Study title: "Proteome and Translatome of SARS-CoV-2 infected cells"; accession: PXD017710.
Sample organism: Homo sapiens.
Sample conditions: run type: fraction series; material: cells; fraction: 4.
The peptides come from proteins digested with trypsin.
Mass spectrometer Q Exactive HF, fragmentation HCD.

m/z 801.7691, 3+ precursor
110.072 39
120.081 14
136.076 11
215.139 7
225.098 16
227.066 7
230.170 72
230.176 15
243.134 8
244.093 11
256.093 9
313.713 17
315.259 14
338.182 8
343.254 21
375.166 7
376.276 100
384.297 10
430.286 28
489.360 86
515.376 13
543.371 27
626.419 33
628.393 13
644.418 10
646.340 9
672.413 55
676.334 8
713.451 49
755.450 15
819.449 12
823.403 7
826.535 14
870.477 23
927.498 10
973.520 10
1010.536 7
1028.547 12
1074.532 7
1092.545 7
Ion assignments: 376.276: y1 +K[TMT6plex], 489.360: y2 +L, 626.419: y3 +H, 313.713: y3++, 713.451: y4 +S, 826.535: y5 +L, 343.254: b1 +[TMT6plex]-I, 430.286: b2 +S, 543.371: b3 +I, 672.413: b4 +E, 819.449: b5 +M[Oxidation], 1092.545: b8 +N[Deamidated]GT, 755.450: b5-CH4SO, 870.477: b6-CH4SO, 927.498: b7-CH4SO, 1028.547: b8-CH4SO, 1074.532: b8-H2O, 315.259: a1, 515.376: a3, 644.418: a4, 215.139: int. TL, 225.098: int. SH, 243.134: int. IE, 244.093: int. DQ, 338.182: int. LSH, 110.072: H immonium, 230.170: tag ion
Potential peptides: {"[TMT6plex]-ISIEM[Oxidation]N[Deamidated]GTLEDQLSHLK[TMT6plex]": "95%"}
PTMs: a TMT 6/10/11-plex tag on the N-terminus, oxidation on M5, deamidation on N6 and a TMT 6/10/11-plex tag on K17
Chemical formula: C98[13C]8H177N23[15N]2O35S
Bonds covered: 11 of 16
From protein: Alpha-actinin-4 (ACTN4, O43707)
Order not shown by the fragments: N6-T8, L9-Q12